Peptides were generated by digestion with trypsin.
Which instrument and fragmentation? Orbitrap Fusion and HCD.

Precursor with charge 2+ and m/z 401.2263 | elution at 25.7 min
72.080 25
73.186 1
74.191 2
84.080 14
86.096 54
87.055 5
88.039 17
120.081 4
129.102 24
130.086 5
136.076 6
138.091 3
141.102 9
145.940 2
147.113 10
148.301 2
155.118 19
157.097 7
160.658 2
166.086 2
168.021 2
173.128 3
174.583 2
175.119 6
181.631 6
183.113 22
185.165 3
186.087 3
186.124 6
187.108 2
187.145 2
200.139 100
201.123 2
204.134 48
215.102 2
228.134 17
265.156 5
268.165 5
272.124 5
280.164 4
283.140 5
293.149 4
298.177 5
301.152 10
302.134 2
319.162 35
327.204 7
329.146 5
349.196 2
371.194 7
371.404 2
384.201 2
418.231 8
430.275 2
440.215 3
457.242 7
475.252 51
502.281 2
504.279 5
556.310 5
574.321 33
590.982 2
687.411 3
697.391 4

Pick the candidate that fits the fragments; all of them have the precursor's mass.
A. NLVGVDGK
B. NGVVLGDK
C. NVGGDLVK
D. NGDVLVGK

A.

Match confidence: firm, 99%
Explained peaks: 147.11 (y1), 204.13 (y2), 319.16 (y3), 418.23 (y4), 475.25 (y5), 574.32 (y6), 687.41 (y7), 228.13 (b2), 327.20 (b3), 129.10 (y1-18), 130.09 (y1-17), 186.12 (y2-18), 187.11 (y2-17), 301.15 (y3-18), 302.13 (y3-17), 457.24 (y5-18), 556.31 (y6-18), 87.06 (a1), 200.14 (a2), 157.10 (VG internal), 215.10 (VD internal), 272.12 (GVD internal), 329.15 (GVDG internal), 371.19 (VGVD internal), 72.08 (V immonium), 84.08 (K-17 immonium), 86.10 (L/I immonium), 88.04 (D immonium)